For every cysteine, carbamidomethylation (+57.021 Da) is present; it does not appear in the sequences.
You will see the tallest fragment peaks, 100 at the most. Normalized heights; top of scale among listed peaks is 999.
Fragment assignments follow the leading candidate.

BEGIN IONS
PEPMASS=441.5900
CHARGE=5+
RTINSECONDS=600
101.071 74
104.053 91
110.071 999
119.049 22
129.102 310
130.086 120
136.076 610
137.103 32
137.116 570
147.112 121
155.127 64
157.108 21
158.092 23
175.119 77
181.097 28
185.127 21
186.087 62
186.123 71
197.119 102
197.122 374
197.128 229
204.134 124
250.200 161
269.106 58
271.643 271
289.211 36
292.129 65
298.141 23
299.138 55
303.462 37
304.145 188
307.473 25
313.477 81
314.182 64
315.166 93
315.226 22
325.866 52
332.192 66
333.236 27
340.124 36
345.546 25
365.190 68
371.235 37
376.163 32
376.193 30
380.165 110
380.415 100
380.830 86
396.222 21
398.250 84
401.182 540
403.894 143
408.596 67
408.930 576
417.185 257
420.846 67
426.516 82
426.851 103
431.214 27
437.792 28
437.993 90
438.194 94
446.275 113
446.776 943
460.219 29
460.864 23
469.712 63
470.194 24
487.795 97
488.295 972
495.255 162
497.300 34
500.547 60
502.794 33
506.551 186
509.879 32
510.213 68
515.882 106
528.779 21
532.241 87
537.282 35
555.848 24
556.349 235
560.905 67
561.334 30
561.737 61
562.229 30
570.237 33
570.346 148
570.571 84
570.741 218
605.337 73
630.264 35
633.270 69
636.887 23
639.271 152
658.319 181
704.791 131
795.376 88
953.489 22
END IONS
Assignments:
y1 +K: 147.112
y2 +G: 204.134
y3 +Q: 332.192
y4 +Y: 495.255
y5 +Y: 658.319
y6 +H: 795.376
y8++ +HM: 532.241
y10++ +SD: 633.270
b2++ +RR: 157.108
b4++ +ND: 271.643
b7++ +SGD: 401.182
b8++ +H: 469.712
b8+++: 313.477
b10++ +SD: 570.741
b10+++: 380.830
b11++ +H: 639.271
b11+++: 426.516
b12++ +M: 704.791
b12+++: 470.194
b13+++ +H: 515.882
b14+++ +Y: 570.237
y1-H2O: 129.102
y1-NH3: 130.086
y2-H2O: 186.123
y3-H2O: 314.182
y3-NH3: 315.166
b10-H2O++: 561.737
b10-NH3++: 562.229
b11-H2O++: 630.264
precursor-H2O^5: 437.792
precursor-NH3^5: 437.993
internal DHS: 340.124
Imm-Q: 101.071
Imm-M: 104.053
Imm-H: 110.071
Imm-Y: 136.076
b11+++ isotope: 426.851
precursor-NH3^5 isotope: 438.194
b14+++ isotope: 570.571
Candidates, best first:
#1 RRNDSGDHSDHMHYYQGK via the M+1 peak, probability 0.90
Modified residues: none
Share of listed intensity explained: 44%
Bond coverage: 12 of 17
Measured neutral mass: 2202.914 Da (M+1 peak)
Stretches of unproven order: N3-D4, S5-D7, S9-D10

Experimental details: The sample material stems from Homo sapiens. Recorded for this sample: strain: HEK293; material: cells; method: SILAC labelling; fraction: 13. The protease here was trypsin. Fragmentation: HCD.